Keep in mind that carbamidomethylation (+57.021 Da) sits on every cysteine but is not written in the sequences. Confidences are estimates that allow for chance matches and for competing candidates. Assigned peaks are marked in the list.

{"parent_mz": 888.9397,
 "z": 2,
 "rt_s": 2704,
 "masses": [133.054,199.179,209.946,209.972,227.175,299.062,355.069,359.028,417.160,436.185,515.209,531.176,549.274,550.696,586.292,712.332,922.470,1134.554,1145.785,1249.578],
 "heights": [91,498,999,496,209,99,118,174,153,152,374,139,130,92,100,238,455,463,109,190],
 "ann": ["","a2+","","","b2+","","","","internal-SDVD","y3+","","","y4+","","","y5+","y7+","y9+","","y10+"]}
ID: LISDVDPDPIYICEK 99%
Elemental formula: C79H125N17O27S
Error: -0.2 ppm
Share of listed intensity explained: 47%
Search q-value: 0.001
Source protein: Countin-1 (ctnA, Q86IV5)
Order not shown by the fragments: S3-V5, P7-D8, P9-I10, C13-K15

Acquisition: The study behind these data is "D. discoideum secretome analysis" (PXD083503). Taxonomy: Dictyostelium discoideum. Recorded for this sample: material: culture supernatant (secretome); treatment: starvation; time: 6 h; medium: phosphate buffer-sorbitol with 100 µM CaCl2. The enzyme used for digestion was trypsin. For these measurements the instrument was Q Exactive.